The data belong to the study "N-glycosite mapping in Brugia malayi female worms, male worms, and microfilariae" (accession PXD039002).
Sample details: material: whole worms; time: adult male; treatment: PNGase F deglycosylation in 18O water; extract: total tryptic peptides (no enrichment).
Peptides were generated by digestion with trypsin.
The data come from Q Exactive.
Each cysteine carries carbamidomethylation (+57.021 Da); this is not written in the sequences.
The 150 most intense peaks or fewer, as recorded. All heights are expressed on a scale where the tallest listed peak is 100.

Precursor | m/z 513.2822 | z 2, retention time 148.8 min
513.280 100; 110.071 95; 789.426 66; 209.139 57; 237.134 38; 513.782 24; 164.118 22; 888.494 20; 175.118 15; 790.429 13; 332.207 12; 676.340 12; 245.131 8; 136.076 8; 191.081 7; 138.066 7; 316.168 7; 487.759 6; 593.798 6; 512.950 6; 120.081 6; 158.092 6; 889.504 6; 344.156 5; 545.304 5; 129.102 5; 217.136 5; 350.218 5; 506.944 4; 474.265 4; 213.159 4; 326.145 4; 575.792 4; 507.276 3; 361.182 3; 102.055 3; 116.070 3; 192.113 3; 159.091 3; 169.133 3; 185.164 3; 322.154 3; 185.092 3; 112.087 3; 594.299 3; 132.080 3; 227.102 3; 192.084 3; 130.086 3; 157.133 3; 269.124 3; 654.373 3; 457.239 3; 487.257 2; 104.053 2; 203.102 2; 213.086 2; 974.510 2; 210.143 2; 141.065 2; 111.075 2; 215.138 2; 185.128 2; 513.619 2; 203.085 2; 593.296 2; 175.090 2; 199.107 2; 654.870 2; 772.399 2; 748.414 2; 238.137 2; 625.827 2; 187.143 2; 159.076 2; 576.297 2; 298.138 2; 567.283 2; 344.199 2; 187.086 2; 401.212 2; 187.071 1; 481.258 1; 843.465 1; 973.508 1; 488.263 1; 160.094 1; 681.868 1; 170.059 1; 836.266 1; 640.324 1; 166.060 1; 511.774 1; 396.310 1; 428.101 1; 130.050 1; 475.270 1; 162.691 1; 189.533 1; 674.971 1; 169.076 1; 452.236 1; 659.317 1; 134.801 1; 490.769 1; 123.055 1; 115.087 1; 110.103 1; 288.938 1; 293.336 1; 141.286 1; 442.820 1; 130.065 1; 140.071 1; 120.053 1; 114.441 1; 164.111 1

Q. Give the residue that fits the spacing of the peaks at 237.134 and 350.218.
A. Gap of 113.084 observed, consistent with residue mass 113.084 for leucine or isoleucine (L/I).

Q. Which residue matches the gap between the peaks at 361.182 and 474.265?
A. The observed gap, 113.083, agrees with the residue mass of leucine or isoleucine (L/I), 113.084.

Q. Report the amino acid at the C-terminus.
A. Arginine, symbol R.

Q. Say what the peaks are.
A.
| m/z | ion |
|---|---|
| 175.12 | y_1+ +R |
| 361.18 | y_3+ +GE |
| 474.27 | y_4+ +L |
| 545.30 | y_5+ +A |
| 676.34 | y_6+ +M |
| 789.43 | y_7+ +L |
| 888.49 | y_8+ +V |
| 237.13 | b_2+ +HV |
| 350.22 | b_3+ +L |
| 481.26 | b_4+ +M |
| 158.09 | y_1-NH3+ |
| 344.16 | y_3-NH3+ |
| 457.24 | y_4-NH3+ |
| 659.32 | y_6-NH3+ |
| 772.40 | y_7-NH3+ |
| 332.21 | b_3-H2O+ |
| 209.14 | a_2+ |
| 513.28 | parent++ |
| 157.13 | int AL-CO |
| 159.08 | int GE-CO |
| 175.09 | int MA-CO |
| 185.13 | int AL |
| 185.16 | int VL-CO |
| 187.07 | int GE |
| 203.09 | int MA |
| 213.16 | int VL |
| 217.14 | int LM-CO |
| 245.13 | int LM |
| 316.17 | int LMA |
| 344.20 | int VLM |
| 102.06 | imm(E) |
| 104.05 | imm(M) |
| 110.07 | imm(H) |
| 112.09 | imm(R-NH3) |
| 111.08 | imm(H) 13C |
| 210.14 | a_2+ 13C |
| 238.14 | b_2+ 13C |
| 475.27 | y_4+ 13C |
| 513.78 | parent++ 13C |
| 790.43 | y_7+ 13C |
| 889.50 | y_8+ 13C |

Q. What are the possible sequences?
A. HVLMALGER (confidence 99%)

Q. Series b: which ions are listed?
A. b2, b3 and b4.

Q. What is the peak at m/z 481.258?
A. The signal at m/z 481.258 corresponds to b_4+, namely the first 4 residues (HVLM), charge 1+.